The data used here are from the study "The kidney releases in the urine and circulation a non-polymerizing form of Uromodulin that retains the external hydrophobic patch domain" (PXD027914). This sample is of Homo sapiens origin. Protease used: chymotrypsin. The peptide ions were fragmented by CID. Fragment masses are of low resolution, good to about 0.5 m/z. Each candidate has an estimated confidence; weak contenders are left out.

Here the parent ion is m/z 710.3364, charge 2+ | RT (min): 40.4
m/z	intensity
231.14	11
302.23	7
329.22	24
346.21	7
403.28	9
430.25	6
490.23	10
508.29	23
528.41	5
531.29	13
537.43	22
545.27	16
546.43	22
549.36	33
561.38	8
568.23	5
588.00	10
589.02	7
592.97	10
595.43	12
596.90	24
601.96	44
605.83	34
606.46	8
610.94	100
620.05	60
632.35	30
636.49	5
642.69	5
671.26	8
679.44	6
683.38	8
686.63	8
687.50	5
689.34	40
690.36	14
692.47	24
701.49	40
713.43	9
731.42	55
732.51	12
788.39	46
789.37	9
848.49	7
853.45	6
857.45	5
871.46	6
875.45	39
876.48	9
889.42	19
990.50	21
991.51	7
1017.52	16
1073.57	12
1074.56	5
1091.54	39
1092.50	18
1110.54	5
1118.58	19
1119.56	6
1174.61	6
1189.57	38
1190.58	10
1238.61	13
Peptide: TEATKTVGSDTFY [99%]
PTMs: none
Elemental formula: C62H94N14O24
Monoisotopic mass: 1418.6565 Da
Intensity explained: 62%
Source protein: Kininogen-1 (KNG1, P01042)
Protein positions: 60-72
Specificity: one end was not made by the enzyme
Order taken from the database: T1-E2, G8-S9
Marked peaks: 329.22 = y2 | 430.25 = y3 | 545.27 = y4 | 689.34 = y6 | 788.39 = y7 | 889.42 = y8 | 1017.52 = y9 | 1118.58 = y10 | 1189.57 = y11 | 595.43 = y11^2+ | 231.14 = b2 | 302.23 = b3 | 403.28 = b4 | 531.29 = b5 | 731.42 = b7 | 875.45 = b9 | 990.50 = b10 | 1091.54 = b11 | 546.43 = b11^2+ | 1238.61 = b12 | 620.05 = b12^2+ | 671.26 = y6-18 | 871.46 = y8-18 | 713.43 = b7-18 | 857.45 = b9-18 | 1073.57 = b11-18 | 632.35 = b6 or y5 | 701.49 = p-18^2+ | 690.36 = y6 isotope | 732.51 = b7 isotope | 789.37 = y7 isotope | 876.48 = b9 isotope | 991.51 = b10 isotope | 1092.50 = b11 isotope | 1119.56 = y10 isotope | 1190.58 = y11 isotope